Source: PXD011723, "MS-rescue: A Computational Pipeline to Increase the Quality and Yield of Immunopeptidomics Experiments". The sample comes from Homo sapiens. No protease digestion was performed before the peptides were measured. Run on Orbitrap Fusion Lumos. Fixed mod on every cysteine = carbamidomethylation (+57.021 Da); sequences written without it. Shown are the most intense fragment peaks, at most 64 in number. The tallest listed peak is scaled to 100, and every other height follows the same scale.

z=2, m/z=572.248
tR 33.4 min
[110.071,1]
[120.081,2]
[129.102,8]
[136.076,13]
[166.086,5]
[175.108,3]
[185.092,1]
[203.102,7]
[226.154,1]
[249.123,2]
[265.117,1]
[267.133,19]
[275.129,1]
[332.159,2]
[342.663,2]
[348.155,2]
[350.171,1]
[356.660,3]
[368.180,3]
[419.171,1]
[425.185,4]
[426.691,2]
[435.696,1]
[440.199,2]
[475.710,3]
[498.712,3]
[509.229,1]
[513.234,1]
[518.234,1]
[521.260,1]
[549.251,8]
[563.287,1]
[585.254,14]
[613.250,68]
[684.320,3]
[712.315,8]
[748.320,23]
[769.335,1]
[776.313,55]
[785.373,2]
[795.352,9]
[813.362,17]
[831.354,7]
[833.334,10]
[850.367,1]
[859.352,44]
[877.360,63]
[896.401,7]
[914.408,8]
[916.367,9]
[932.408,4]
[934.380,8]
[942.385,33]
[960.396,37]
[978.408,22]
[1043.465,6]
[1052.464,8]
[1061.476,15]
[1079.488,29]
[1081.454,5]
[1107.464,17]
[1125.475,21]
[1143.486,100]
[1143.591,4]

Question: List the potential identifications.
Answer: M[Oxidation]RDGHYTTF
Confidence: 99%

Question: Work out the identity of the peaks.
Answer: 110.071 immonium H | 120.081 immonium F | 136.076 immonium Y | 166.086 y1 | 175.108 internal TT-CO | 185.092 internal TT-H2O | 203.102 internal TT | 249.123 y2-H2O | 265.117 internal YT | 267.133 y2 | 350.171 y3-H2O | 368.180 y3 | 419.171 b3 | 513.234 y4-H2O | 549.251 b5-CH4SO | 585.254 a5 | 613.250 b5 | 712.315 b6-CH4SO | 748.320 a6 | 776.313 b6 | 813.362 b7-CH4SO | 859.352 b7-H2O | 877.360 b7 | 914.408 b8-CH4SO | 960.396 b8-H2O | 978.408 b8 | 1143.486 precursor

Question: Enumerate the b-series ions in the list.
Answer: b3, b5, b6, b7 and b8.

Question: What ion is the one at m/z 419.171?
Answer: m/z 419.171 is assigned as b3, that is, the first 3 residues (MRD), charge 1+.